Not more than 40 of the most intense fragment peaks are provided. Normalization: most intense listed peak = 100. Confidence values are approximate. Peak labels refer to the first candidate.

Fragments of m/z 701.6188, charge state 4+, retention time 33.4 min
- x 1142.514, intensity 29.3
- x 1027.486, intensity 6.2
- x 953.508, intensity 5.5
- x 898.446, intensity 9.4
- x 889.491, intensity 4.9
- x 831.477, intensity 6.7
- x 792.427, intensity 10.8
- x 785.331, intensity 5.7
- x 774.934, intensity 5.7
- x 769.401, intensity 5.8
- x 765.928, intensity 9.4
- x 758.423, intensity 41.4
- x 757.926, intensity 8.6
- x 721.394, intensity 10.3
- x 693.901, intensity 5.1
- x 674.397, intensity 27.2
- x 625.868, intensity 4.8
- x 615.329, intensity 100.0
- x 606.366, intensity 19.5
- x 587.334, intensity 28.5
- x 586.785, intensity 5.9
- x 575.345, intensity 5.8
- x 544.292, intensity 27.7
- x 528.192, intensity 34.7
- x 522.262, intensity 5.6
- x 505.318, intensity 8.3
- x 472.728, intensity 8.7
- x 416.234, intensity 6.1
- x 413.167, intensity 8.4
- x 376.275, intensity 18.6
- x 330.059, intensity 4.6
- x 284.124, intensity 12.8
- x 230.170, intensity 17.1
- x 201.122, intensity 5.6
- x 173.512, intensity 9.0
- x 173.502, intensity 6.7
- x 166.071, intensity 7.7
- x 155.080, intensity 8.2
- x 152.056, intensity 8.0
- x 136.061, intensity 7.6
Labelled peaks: y(1) +K(tmt) at 376.275 | y(2) +E at 505.318 | y(3) +T at 606.366 | y(4) +D at 721.394 | y(5) +A at 792.427 | y(6)^2+ +K(tmt) at 575.345 | y(7)^2+ +T at 625.868 | y(10)^2+ +QGP(ox) at 774.934 | y(11)^2+ +I at 831.477 | y(13)^2+ +ED at 953.508 | b(2) +(tmt)-GE at 416.234 | b(4) +AG at 544.292 | b(5) +A at 615.329 | b(7) +PG at 769.401 | b(8) +E at 898.446 | b(9) +E at 1027.486 | b(10) +D at 1142.514 | y(10)-H2O^2+ at 765.928 | a(5) at 587.334 | int PG at 155.080 | int PGE at 284.124 | int PGEE at 413.167 | int PGEED at 528.192 | int P(ox)TK(tmt)AD at 758.423 | intact tag at 230.170
Ranked matches:
1. (tmt)-GEAGAPGEEDIQGP(ox)TK(tmt)ADTEK(tmt)	0.40

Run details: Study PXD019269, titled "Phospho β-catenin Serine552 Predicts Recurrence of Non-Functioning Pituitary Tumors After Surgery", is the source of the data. Species: Homo sapiens. Phosphoproteomic comparison of non-functioning pituitary neuroendocrine tumours grouped as non-invasive/non-recurrent, invasive and recurrent, aiming to find phosphorylation markers of recurrence after surgery. Tumour lysates were pooled per subgroup, TMT 4-plex labelled, combined, fractionated into 12 fractions and each fraction run in duplicate. Conditions of this sample: material: pituitary tumour tissue; clinical group: non-functioning pituitary tumour; extract: TiO2 phosphopeptide enrichment; tmt channels: non-invasive/non-recurrent (126), invasive (127, 129), recurrent (130); fraction: bRPLC fraction 9. The protease used was trypsin. Acquisition: HCD on LTQ Orbitrap.